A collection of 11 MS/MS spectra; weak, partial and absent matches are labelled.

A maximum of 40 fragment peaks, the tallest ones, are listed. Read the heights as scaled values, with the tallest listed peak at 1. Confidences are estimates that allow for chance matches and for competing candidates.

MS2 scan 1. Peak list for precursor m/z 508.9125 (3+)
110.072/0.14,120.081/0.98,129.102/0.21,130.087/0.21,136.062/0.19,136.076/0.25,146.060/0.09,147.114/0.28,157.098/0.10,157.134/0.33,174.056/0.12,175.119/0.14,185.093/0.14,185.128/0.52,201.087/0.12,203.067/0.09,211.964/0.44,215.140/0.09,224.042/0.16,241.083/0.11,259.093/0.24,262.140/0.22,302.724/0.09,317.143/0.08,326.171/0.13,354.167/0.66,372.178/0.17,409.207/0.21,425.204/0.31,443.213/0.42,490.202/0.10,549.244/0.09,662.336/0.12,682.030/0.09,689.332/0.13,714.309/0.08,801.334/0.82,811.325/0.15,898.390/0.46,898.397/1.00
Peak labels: y1 +K at 147.114 | y2 +D at 262.140 | y3 +F at 409.207 | y5 +DW[Trp->Kynurenin] at 714.309 | y6 +S at 801.334 | y7 +P at 898.397 | b2 +EE at 259.093 | b3 +I at 372.178 | b4 +A at 443.213 | y1-H2O at 129.102 | y1-NH3 at 130.087 | y12-H2O 2+ at 689.332 | b2-H2O at 241.083 | b3-H2O at 354.167 | b4-H2O at 425.204 | internal-PS-CO at 157.098 | internal-IA-CO at 157.134 | internal-PS at 185.093 | internal-IA at 185.128 | internal-SD at 203.067 | immonium F at 120.081
Proposed sequence: EEIALAPSDW[Trp->Kynurenin]FDK
Conf.: good
Share of listed intensity explained: 70%
Measured neutral mass: 1523.716 Da

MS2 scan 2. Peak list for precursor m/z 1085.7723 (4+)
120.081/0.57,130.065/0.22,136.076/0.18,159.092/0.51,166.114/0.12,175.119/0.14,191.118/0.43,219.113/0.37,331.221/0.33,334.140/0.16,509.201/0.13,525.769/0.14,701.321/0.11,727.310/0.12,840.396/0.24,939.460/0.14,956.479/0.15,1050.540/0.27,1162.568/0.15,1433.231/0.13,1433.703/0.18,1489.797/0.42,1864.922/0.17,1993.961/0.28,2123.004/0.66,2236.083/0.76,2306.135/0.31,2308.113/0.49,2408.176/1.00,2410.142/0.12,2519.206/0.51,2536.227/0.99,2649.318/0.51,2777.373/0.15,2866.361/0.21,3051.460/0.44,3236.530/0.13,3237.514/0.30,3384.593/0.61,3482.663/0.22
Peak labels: y1 +R at 175.119 | y2 +R at 331.221 | y2 2+ at 166.114 | y8 at 1050.540 | y8 2+ at 525.769 | y15 at 1864.922 | y16 +E at 1993.961 | y17 +E at 2123.004 | y18 +I at 2236.083 | y20 +TA at 2408.176 | y21 +Q at 2536.227 | y22 +I at 2649.318 | y25 +WSE at 3051.460 | y27 +GE at 3237.514 | y28 +F at 3384.593 | b2 +AF at 219.113 | b7 at 701.321 | b10 +GVV at 956.479 | y21-NH3 at 2519.206 | b9-NH3 at 840.396 | b10-NH3 at 939.460 | a2 at 191.118 | internal-FGE at 334.140 | immonium F at 120.081 | immonium Y at 136.076 | immonium W at 159.092
Proposed sequence: AFIN[Ammonia-loss]GNTGVVFGEWSEIQTAIEENQSKIEDYVVENDRR
Conf.: speculative
Close rivals: AFINGN[Ammonia-loss]TGVVFGEWSEIQTAIEENQSKIEDYVVENDRR [speculative]
Measured neutral mass: 4339.060 Da

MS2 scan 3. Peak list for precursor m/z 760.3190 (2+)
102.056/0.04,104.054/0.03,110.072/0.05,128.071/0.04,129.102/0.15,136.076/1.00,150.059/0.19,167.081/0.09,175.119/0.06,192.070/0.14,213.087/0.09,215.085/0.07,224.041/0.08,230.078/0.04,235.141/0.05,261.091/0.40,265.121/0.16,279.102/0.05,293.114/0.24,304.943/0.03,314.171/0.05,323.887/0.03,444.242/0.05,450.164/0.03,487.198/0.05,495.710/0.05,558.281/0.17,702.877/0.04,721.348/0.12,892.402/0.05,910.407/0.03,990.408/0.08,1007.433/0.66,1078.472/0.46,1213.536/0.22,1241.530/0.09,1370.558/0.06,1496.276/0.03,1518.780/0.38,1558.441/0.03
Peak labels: y1 +M at 150.059 | y2 +E at 279.102 | b3 +RC[+71.0371]L at 444.242 | b4 +N at 558.281 | b5 +Y at 721.348 | b7 +GN at 892.402 | b8 +D at 1007.433 | b9 +A at 1078.472 | b10 +Y at 1241.530 | b11 +E at 1370.558 | y2-H2O at 261.091 | b8-NH3 at 990.408 | b8-NH3 2+ at 495.710 | a10 at 1213.536 | internal-ND at 230.078 | internal-YE at 293.114 | internal-YGND at 450.164 | immonium E at 102.056 | immonium M at 104.054 | immonium Y at 136.076
Proposed sequence: RC[+71.0371]LNYGNDAYEM
Conf.: good
Measured neutral mass: 1518.623 Da

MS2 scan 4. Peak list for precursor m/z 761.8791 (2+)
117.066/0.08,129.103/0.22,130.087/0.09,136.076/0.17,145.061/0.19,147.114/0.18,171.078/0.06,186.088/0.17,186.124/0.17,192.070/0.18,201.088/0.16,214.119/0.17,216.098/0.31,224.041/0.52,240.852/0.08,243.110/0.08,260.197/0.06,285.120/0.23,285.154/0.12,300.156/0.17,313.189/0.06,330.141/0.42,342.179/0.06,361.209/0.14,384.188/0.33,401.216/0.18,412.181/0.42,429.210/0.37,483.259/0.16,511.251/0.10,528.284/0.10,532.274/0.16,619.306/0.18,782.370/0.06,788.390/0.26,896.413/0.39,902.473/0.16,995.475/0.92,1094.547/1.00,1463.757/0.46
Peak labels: y1 +K at 147.114 | y3 +E[Methyl]A at 361.209 | y5 +GN at 532.274 | y6 +S at 619.306 | y7 +Y at 782.370 | y8 +N at 896.413 | y9 +V at 995.475 | y10 +V at 1094.547 | b2 +SG at 145.061 | b3 +A at 216.098 | b4 +N at 330.141 | b5 +V at 429.210 | b6 +V at 528.284 | y1-H2O at 129.103 | y1-NH3 at 130.087 | b5-NH3 at 412.181 | b6-NH3 at 511.251 | a2 at 117.066 | a5 at 401.216 | internal-AN at 186.088 | internal-NV-CO at 186.124 | internal-NV at 214.119 | internal-GAN at 243.110 | internal-ANV at 285.154 | internal-NVV at 313.189 | internal-GANV at 342.179 | immonium Y at 136.076
Proposed sequence: SGANVVVNYSGNE[Methyl]AK
Conf.: good
Share of listed intensity explained: 70%
Measured neutral mass: 1521.744 Da

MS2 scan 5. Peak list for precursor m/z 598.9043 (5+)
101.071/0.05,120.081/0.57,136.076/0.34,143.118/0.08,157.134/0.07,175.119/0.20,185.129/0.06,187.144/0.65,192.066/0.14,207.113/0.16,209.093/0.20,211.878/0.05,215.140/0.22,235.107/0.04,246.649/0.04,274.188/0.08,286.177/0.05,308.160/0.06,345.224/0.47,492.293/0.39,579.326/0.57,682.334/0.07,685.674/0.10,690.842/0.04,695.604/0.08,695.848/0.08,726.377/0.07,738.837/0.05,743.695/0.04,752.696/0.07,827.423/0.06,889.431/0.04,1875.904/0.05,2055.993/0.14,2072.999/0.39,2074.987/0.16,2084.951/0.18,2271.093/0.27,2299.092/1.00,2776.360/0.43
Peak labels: y1 +R at 175.119 | y2 +V at 274.188 | y3 +A at 345.224 | y4 +F at 492.293 | y4 2+ at 246.649 | y5 +S at 579.326 | y24 at 2776.360 | b2 +TL at 215.140 | b3 +A at 286.177 | b18 at 2072.999 | b20 +PE at 2299.092 | a2 at 187.144 | a20 at 2271.093 | internal-LA-CO at 157.134 | internal-LA at 185.129 | internal-SF-CO at 207.113 | internal-SF at 235.107 | immonium Q at 101.071 | immonium F at 120.081 | immonium Y at 136.076
Proposed sequence: TLATQGIQTYVFDELRPTPELSFAVR + a calcium ion in place of two protons (+37.947 Da) (site open)
Conf.: tentative
Measured neutral mass: 2989.485 Da

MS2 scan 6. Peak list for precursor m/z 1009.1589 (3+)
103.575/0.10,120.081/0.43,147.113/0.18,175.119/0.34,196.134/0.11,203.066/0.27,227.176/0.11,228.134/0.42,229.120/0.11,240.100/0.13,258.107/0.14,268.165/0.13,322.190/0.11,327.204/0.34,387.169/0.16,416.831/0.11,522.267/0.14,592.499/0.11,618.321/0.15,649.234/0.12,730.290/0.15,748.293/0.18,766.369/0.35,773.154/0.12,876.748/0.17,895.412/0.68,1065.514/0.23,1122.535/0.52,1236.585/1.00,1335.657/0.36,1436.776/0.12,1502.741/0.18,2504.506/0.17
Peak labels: y1 +R at 175.119 | y2 +F at 322.190 | y4 +EA at 522.267 | y6 +TE[Methyl] at 766.369 | y7 +E at 895.412 | y9 +GL at 1065.514 | y10 +G at 1122.535 | y11 +N at 1236.585 | y12 +V at 1335.657 | b2 +SD at 203.066 | b6 at 649.234 | b7 +V at 748.293 | b7-H2O at 730.290 | internal-VQ at 228.134 | internal-EV at 229.120 | internal-EQ at 258.107 | internal-VVQ at 327.204 | immonium F at 120.081
Proposed sequence: SDTDTEVVVQVIEQFVNGGLETE[Methyl]EAFR
Conf.: tentative
Measured neutral mass: 3024.455 Da

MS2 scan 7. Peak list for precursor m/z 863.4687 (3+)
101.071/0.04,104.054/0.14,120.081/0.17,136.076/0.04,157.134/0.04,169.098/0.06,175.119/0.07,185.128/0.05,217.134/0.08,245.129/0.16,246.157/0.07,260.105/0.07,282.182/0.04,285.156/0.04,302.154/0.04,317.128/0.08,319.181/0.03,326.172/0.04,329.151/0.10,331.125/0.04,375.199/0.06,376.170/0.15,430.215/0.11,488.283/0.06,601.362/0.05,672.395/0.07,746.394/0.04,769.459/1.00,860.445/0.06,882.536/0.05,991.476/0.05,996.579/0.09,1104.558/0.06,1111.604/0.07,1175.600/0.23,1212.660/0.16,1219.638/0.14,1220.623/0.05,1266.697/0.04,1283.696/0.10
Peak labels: y1 +R at 175.119 | y2 +A at 246.157 | y3 +E at 375.199 | y4 +I at 488.283 | y5 +I at 601.362 | y6 +A at 672.395 | y7 +P at 769.459 | y8 +L at 882.536 | y9 +N at 996.579 | y10 +D at 1111.604 | y11 +T at 1212.660 | y12 +A at 1283.696 | b3 +IGM at 302.154 | b4 +Q at 430.215 | b8 at 860.445 | internal-LA-CO at 157.134 | internal-PA at 169.098 | internal-LA at 185.128 | internal-PF-CO at 217.134 | internal-PF at 245.129 | internal-MQ at 260.105 | internal-LPA at 282.182 | internal-GMQ at 317.128 | internal-TDN at 331.125 | immonium Q at 101.071 | immonium M at 104.054 | immonium F at 120.081
Proposed sequence: IGMQPFSVM[Oxidation]LALATDNLPAIIEAR with an M+1 precursor
Conf.: good
Share of listed intensity explained: 75%
Measured neutral mass: 2587.384 Da (M+1 peak)

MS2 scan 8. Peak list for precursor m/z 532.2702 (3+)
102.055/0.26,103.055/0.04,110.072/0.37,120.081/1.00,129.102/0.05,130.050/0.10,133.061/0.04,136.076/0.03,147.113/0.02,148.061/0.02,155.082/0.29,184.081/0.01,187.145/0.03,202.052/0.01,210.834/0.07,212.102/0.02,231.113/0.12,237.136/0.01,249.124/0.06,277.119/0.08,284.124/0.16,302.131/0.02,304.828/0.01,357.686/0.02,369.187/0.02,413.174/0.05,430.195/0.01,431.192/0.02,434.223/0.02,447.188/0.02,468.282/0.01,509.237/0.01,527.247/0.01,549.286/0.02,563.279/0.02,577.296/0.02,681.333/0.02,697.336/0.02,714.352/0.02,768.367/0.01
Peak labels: y1 +N at 133.061 | y3 +HV at 369.187 | y6 +PNT at 681.333 | y7 +S at 768.367 | b5 at 577.296 | b6 +H at 714.352 | b6 2+ at 357.686 | b10 2+ at 563.279 | b3-NH3 at 284.124 | b4-NH3 at 447.188 | b6-NH3 at 697.336 | immonium H at 110.072 | immonium Y at 136.076
Proposed sequence: KGDYIHLSPNTHVN
Conf.: good
Share of listed intensity explained: 24%
Measured neutral mass: 1593.789 Da

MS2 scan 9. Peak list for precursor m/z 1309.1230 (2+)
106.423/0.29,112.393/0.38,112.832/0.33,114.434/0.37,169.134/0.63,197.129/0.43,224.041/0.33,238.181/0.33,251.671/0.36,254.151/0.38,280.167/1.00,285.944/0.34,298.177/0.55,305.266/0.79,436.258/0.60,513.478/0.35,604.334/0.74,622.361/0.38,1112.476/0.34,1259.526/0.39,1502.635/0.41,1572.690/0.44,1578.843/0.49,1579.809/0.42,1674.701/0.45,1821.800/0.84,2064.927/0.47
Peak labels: y5 at 604.334 | y9 at 1112.476 | y10 +F at 1259.526 | y12 +DQ at 1502.635 | y14 +TA at 1674.701 | y15 +F at 1821.800 | y18 +GSV at 2064.927 | b3 +GVP at 254.151 | b5-H2O at 436.258 | internal-PVT-H2O at 280.167 | internal-PVT at 298.177
Proposed sequence: GVPVTVGSVFTADQFYN[Deamidated]DDSQIEK
Conf.: fair
Measured neutral mass: 2616.231 Da

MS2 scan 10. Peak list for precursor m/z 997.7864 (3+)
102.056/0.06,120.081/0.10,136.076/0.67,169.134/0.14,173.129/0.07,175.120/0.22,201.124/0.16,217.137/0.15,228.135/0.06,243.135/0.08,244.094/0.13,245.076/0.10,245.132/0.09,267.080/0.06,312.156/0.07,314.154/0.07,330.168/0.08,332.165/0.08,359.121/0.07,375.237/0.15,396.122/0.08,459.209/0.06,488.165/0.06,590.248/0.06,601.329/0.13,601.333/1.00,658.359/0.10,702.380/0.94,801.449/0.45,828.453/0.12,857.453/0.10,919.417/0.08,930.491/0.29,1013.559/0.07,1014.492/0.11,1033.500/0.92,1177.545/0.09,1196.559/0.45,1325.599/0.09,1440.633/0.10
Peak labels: y1 +R at 175.120 | y3 +SI at 375.237 | y5 +PE at 601.329 | y6 +T at 702.380 | y7 +V at 801.449 | y8 +E at 930.491 | y9 +C at 1033.500 | y10 +Y at 1196.559 | y11 +E at 1325.599 | y12 +D at 1440.633 | b2 +IM at 245.132 | b3 +S at 332.165 | b3-H2O at 314.154 | b9-H2O at 1014.492 | b10-H2O at 1177.545 | a2 at 217.137 | internal-SL-CO at 173.129 | internal-SL at 201.124 | internal-LN at 228.135 | internal-LE at 243.135 | internal-NE at 244.094 | internal-ED at 245.076 | internal-YC at 267.080 | internal-SLE-H2O at 312.156 | internal-SLE at 330.168 | internal-NED at 359.121 | internal-EYC at 396.122 | internal-SLEE at 459.209 | internal-NEDE at 488.165 | immonium E at 102.056 | immonium Y at 136.076
Proposed sequence: IMSLEESLEYLNEDEYCEVTPESIR
Conf.: good
Measured neutral mass: 2990.337 Da

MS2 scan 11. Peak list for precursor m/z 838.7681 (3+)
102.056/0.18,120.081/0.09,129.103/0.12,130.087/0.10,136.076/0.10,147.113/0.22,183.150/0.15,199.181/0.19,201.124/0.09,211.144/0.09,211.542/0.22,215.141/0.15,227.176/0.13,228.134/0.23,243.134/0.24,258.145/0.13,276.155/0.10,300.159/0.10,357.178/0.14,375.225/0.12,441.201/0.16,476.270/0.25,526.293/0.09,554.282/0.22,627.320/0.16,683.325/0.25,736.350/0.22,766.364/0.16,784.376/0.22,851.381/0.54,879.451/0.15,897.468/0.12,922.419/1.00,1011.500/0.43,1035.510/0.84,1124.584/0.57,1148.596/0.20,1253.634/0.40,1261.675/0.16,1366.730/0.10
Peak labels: y1 +K at 147.113 | y2 +E at 276.155 | y3 +V at 375.225 | y4 +T at 476.270 | y6 +ME at 736.350 | y7 +D at 851.381 | y8 +A at 922.419 | y9 +L at 1035.510 | y10 +I at 1148.596 | y11 +L at 1261.675 | b2 +PI at 211.144 | b4 +DD at 441.201 | b5 +I at 554.282 | b6 +E at 683.325 | b7 +T at 784.376 | b8 +I at 897.468 | b9 +N at 1011.500 | b10 +L at 1124.584 | b11 +E at 1253.634 | b12 +L at 1366.730 | y1-H2O at 129.103 | y1-NH3 at 130.087 | y2-H2O at 258.145 | b7-H2O at 766.364 | b8-H2O at 879.451 | a2 at 183.150 | internal-LI-CO at 199.181 | internal-TV at 201.124 | internal-TI at 215.141 | internal-LI at 227.176 | internal-IN at 228.134 | internal-IE at 243.134 | internal-NLE at 357.178 | immonium E at 102.056
Proposed sequence: PIDDIETINLELILADMETVEK
Conf.: firm
Share of listed intensity explained: 92%
Measured neutral mass: 2513.282 Da

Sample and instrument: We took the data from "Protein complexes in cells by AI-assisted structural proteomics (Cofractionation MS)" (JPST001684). Sample source (organism): Bacillus subtilis subsp. subtilis str. 168. Protease: trypsin. Source instrument: Q Exactive.